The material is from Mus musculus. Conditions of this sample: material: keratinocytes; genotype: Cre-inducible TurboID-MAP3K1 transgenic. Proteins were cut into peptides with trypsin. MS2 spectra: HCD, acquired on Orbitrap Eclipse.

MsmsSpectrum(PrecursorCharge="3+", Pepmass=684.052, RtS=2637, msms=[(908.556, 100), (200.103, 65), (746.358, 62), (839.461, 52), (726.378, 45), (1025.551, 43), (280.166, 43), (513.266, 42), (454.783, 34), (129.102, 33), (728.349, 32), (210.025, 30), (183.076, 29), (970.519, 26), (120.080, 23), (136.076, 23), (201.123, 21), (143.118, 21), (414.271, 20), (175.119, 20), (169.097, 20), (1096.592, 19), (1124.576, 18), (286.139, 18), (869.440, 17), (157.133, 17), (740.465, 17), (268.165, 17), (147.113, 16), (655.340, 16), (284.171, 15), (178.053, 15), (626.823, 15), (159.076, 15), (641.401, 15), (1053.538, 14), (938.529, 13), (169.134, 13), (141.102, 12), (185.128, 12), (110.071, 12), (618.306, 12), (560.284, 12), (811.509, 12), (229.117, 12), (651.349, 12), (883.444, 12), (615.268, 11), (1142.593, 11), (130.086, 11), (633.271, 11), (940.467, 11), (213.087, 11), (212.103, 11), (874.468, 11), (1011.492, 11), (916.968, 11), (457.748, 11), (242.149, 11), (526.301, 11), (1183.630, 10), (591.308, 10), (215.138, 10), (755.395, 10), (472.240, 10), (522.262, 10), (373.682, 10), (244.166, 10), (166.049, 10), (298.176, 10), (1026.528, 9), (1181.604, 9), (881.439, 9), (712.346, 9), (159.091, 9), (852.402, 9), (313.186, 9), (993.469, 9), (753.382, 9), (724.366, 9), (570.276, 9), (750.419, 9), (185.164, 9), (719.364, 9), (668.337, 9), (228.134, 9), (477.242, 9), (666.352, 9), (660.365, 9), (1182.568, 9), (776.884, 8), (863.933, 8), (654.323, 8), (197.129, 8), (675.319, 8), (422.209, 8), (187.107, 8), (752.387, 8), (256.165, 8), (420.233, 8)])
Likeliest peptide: (ac)-SHQHTLPVTVPAVVQGPLK
Chance of being right: 0.99
Runners-up: none in contention
Chemical formula: C93H152N26O26
Monoisotopic mass: 2049.1371 Da
Cleavages seen: 10 of 18
Protein: Involucrin (Ivl, P48997)
Species: Mus musculus
Residues whose order the peaks leave open: S1-T5, V8-T9, V14-Q15, G16-L18
Peaks accounted for: immonium H 110.07 | y1-H2O 129.10 | y1-NH3 130.09 | y1 147.11 | VPA internal 268.17 | PVT-H2O internal 280.17 | PVT internal 298.18 | b6^2+ 373.68 | y4 414.27 | b7^2+ 422.21 | y9^2+ 454.78 | b9-H2O^2+ 513.27 | b9^2+ 522.26 | b5-H2O 615.27 | b5 633.27 | y6 641.40 | b6-H2O 728.35 | y7 740.47 | b6 746.36 | y8 811.51 | y9 908.56 | b10-H2O 1124.58 | b10 1142.59
Apparently also in the isolation window: AQIQQFHSQIAAQTSASVLAEELHK, 4+, precursor 684.61. Ions: b2 200.10 | y2 284.17 | b3 313.19 | y4 526.30 | y5 655.34 | y6 726.38 | y7 839.46 | y8 938.53 | b8 940.47 | y10 1096.59 | b10 1181.60 | y11 1183.63